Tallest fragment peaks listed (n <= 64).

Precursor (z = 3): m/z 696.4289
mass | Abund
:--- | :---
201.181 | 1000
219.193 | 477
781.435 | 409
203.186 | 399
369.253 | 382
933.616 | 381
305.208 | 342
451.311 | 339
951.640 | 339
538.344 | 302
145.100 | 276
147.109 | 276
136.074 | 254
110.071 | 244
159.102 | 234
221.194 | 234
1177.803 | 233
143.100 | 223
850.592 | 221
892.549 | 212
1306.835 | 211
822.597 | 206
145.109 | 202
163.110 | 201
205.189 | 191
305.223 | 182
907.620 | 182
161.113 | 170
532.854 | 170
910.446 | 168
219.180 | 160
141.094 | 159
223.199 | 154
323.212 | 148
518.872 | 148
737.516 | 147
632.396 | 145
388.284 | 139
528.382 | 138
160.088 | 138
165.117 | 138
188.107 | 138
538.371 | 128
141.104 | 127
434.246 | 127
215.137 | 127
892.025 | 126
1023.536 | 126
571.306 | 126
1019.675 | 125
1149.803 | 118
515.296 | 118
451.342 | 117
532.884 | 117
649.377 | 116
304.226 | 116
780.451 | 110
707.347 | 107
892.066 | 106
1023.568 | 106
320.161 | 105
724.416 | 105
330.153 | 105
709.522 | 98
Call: (+304.21)-K(+304.21)LTILEGGESK(+304.21) (50%); alternatively (+304.21)-K(+304.21)ITILEGGESK(+304.21) (50%)
I/L variants: identical fragment masses.
Observed mass: 2086.265 Da
Marked peaks, taking the likeliest candidate: 781.435 -> y5; 369.253 -> b1(2+); 933.616 -> b3-18; 451.311 -> y1; 951.640 -> b3; 538.344 -> y2; 1177.803 -> b5; 850.592 -> b2; 1306.835 -> b6; 822.597 -> a2; 737.516 -> b1; 649.377 -> y3-18; 1023.568 -> y7; 724.416 -> y4; 709.522 -> a1

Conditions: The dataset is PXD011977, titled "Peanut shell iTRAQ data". Origin (species): Arachis hypogaea. Experimental condition: run type: fraction series; material: shell; extract: high-pH reversed-phase peptide fraction; itraq channels: mixed treatment conditions. Protease for the digest: trypsin. The experiment used TripleTOF 5600 as its mass spectrometer.